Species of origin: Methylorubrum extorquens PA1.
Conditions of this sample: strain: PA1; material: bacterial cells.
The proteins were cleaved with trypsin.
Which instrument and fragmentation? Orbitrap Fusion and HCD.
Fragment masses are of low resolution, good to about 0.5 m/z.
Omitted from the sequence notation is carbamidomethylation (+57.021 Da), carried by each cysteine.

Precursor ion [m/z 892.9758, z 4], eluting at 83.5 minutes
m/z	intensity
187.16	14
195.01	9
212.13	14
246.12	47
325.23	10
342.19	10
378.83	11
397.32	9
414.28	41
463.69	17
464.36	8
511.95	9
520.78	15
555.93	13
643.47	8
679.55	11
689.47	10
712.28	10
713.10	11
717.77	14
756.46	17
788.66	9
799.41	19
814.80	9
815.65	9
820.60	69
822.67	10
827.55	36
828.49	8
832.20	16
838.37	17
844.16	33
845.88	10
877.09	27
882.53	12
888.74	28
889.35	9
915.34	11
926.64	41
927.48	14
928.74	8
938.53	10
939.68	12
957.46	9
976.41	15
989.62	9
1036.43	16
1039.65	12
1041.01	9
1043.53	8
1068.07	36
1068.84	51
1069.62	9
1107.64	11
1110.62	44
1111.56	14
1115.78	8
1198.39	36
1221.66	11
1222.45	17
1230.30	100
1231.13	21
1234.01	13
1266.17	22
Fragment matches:
y2 +AR 246.12
y6 689.47
y7 +V 788.66
y16^2 939.68
y18^2 +PC 1068.07
y21^2 +PNL 1230.30
y21^3 820.60
y22^3 +A 844.16
y26^3 976.41
b2 +HG 195.01
b3 +F 342.19
b6 +TSL 643.47
b7 +L 756.46
b7^2 378.83
b8 +A 827.55
b8^2 414.28
b9 +V 926.64
b10 +I 1039.65
b11 +A 1110.62
b11^2 555.93
y19-H2O^2 1115.78
precursor-H2O^4 888.74
b8+i 828.49
b9+i 927.48
b11+i 1111.56
Top candidate: HGFTSLLAVIAPNLPCKPNTLM(ox)FNKVTINDAR
Assignment confidence: 90%
PTMs: oxidation on M22 | Calculated mass: 3567.8694 Da | Mass error: +1.3 ppm | Explained intensity: 54% | Bond coverage: 13 of 31 | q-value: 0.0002 | Protein: 5,6,7,8-tetrahydromethanopterin hydro-lyase (Mchl_2169, B7KXE2) | Organism: Methylorubrum extorquens | Observed mass: 3567.874 Da | Order taken from the database: H1-G2, T4-L6, P12-L14, P15-C16, K17-K25, T27-D30, A31-R32